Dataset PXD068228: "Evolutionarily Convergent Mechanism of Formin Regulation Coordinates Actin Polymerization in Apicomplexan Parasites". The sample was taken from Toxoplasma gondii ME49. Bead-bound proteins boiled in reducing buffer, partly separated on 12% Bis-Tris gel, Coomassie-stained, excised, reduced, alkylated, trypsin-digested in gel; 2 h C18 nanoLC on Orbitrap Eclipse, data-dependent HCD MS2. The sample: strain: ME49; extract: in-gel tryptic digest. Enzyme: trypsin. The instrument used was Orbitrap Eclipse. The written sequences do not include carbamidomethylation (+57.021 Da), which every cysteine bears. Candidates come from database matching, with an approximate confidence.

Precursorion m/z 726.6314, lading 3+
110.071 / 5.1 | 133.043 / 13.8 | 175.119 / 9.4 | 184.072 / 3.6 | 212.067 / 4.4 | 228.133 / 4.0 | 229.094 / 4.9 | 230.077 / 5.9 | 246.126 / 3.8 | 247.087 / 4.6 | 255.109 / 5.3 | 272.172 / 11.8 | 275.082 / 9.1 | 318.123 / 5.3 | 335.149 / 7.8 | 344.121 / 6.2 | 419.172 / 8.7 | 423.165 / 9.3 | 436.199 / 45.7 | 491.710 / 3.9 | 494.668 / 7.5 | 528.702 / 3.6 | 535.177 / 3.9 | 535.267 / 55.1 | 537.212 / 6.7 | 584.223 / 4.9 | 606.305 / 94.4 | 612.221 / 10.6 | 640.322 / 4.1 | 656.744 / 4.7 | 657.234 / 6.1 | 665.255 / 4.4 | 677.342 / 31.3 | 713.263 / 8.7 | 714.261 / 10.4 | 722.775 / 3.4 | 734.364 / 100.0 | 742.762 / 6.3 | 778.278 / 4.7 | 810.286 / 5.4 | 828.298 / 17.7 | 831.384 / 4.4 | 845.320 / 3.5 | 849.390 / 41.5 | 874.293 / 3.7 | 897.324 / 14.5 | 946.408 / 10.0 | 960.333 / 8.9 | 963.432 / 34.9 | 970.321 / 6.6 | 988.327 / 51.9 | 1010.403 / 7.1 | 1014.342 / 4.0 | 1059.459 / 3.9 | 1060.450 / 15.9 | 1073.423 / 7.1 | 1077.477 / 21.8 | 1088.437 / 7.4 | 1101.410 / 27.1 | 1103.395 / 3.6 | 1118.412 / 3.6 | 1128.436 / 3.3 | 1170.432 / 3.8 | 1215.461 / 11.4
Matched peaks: 734.364: y7; 606.305: y5; 535.267: y4; 988.327: b9; 436.199: y3; 849.390: y8; 963.432: y9; 677.342: y6; 1101.410: b10; 1077.477: y10; 828.298: b8; 1060.450: y10-NH3; 133.043: immonium C(cam); 1215.461: b11; 612.221: b6; 946.408: y9-NH3; 175.119: y1; 275.082: b3; 960.333: a9; 419.172: y3-NH3; 713.263: b7; 335.149: y2; 494.668: b9^2; 1073.423: a10; 970.321: b9-H2O; 742.762: b14-NH3^2; 344.121: int. NND; 230.077: int. ND; 810.286: b8-H2O; 318.123: y2-NH3; 110.071: immonium H; 229.094: int. NN; 584.223: a6; 656.744: b12-NH3^2; 778.278: b15-NH3^2; 247.087: a3; 831.384: y8-H2O; 665.255: b12^2; 228.133: int. IN; 1059.459: y10-H2O
Candidate: GGCAEHTDCINNDGAAVTCR
Conf.: 0.99
Modifications: only the fixed ones | Formula: C82H132N30O34S3 | Monoisotopic mass: 2176.8684 Da | Mass error: +1.8 ppm | Cleavages seen: 15 of 19